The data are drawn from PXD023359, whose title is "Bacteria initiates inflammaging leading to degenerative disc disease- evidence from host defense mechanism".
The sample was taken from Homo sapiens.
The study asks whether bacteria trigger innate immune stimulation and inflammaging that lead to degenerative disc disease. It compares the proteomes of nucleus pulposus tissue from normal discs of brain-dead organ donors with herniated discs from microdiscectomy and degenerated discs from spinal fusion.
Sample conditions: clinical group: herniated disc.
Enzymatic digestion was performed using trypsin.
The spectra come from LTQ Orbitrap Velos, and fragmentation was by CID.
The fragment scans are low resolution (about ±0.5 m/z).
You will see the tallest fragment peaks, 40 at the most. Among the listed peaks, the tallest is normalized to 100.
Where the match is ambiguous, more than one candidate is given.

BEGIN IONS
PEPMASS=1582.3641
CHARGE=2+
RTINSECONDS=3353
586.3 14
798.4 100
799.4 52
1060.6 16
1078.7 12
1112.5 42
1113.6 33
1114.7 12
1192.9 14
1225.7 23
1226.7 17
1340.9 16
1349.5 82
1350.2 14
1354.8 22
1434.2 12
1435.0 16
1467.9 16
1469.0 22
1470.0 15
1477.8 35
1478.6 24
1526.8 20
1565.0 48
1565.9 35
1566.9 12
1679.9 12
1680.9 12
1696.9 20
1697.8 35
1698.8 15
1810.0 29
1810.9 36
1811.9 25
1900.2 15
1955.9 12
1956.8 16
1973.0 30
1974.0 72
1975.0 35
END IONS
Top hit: LPSGLPVSLLTLYLDNNKISNIPDEYFK (fairly confident, 90%)
Mods: none; Calculated monoisotopic mass: 3162.6853 Da; Error: +9.0 ppm; Intensity explained: 60%; Bond coverage: 11 of 27; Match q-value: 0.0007; Organism: Homo sapiens; Observed mass: 3162.714 Da; Stretches of unproven order: L1-P2, G4-T11, D15-N17, S20-I22, P23-D24, E25-K28
Peak identities:
y4: 586.3
y6: 798.4
y9: 1112.5
y10: 1225.7
y14: 1696.9
y15: 1810.0
y16: 1973.0
y25(2+): 1434.2
y26(2+): 1477.8
b11: 1078.7
b13: 1354.8
b14: 1467.9
b17: 1810.9
y16-NH3: 1955.9
b11-H2O: 1060.6
b15-H2O: 1565.0
b16-NH3 or y14-NH3: 1679.9
y6 13C: 799.4
y9 13C: 1113.6
y10 13C: 1226.7
b15-H2O 13C: 1565.9
b17 13C: 1811.9
y16-NH3 13C: 1956.8